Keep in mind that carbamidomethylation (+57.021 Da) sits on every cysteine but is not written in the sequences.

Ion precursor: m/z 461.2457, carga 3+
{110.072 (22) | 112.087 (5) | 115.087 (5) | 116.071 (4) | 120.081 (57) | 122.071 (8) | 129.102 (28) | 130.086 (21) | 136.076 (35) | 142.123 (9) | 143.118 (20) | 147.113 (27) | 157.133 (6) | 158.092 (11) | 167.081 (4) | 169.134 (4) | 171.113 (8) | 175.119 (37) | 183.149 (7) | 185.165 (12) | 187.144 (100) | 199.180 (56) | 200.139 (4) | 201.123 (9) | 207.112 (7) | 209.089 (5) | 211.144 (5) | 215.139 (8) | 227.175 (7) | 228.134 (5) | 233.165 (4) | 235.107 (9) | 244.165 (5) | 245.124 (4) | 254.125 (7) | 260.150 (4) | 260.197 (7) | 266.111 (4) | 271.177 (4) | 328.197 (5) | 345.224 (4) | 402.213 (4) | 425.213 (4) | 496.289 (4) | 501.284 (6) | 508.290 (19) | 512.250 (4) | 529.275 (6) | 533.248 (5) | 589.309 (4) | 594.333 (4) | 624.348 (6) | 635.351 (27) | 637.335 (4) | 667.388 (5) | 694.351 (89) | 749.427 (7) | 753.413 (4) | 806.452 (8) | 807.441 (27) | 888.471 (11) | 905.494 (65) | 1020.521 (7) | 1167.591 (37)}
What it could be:
#1 TIFDNRPLYSR [99%]
Modifications: none; Calculated mass: 1380.7150 Da; Mass error: +0.2 ppm; Explained intensity: 45%; Bond coverage: 6 of 10; Observed mass: 1380.715 Da
Peak annotations: 187.144 -> a2, 905.494 -> y7, 120.081 -> immonium F, 1167.591 -> y9, 175.119 -> y1, 136.076 -> immonium Y, 635.351 -> y5, 888.471 -> y7-NH3, 158.092 -> y1-NH3, 215.139 -> b2, 1020.521 -> y8, 183.149 -> internal-PL-CO, 112.087 -> immonium R-NH3, 211.144 -> internal-PL, 533.248 -> internal-FDNR, 245.124 -> y2-NH3, 425.213 -> y3

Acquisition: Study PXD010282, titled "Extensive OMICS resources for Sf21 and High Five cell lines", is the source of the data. The study covers Spodoptera frugiperda and Trichoplusia ni. Experimental condition: strain: Sf21; material: cells; extract: tryptic peptides, high pH reversed-phase prefractionated; method: MaxQuant Andromeda peak list, HCD FTMS. Protease used: trypsin. Peaks come from MaxQuant's processed lists, in which most multiply charged fragments are given as 1+.